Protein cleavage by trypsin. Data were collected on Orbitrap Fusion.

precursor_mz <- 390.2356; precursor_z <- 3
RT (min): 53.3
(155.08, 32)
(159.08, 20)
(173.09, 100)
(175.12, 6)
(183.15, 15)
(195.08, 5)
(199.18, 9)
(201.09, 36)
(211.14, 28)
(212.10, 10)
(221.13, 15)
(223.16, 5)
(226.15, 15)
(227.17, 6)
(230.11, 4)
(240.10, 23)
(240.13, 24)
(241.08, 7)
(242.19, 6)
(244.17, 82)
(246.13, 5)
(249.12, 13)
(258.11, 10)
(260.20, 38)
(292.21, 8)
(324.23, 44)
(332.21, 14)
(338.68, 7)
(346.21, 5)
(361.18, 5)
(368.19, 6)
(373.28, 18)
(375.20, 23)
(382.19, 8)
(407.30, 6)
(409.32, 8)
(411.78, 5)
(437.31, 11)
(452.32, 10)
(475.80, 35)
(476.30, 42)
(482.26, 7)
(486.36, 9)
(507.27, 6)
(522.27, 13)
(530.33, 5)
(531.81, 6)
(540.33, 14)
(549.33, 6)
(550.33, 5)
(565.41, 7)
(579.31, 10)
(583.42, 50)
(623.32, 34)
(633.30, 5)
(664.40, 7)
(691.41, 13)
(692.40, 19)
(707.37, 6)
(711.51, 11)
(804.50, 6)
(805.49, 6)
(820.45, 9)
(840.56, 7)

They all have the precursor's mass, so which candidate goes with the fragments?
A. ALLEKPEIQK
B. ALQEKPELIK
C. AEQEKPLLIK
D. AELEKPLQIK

Selected: C, AEQEKPLLIK. Matches among the b and y ions: 1 for A, 3 for B, 9 for C and 3 for D.

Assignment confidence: 0.99
Peak assignments: 173.09 a(2), 201.09 b(2), 242.19 y(2)-H2O, 260.20 y(2), 292.21 y(5)^2, 324.23 int. PLL, 373.28 y(3), 411.78 y(7)-H2O^2, 437.31 int. PLLI, 452.32 int. KPLL, 475.80 y(8)-H2O^2, 476.30 y(8)-NH3^2, 486.36 y(4), 540.33 y(9)-H2O^2, 549.33 y(9)^2, 583.42 y(5), 711.51 y(6), 840.56 y(7)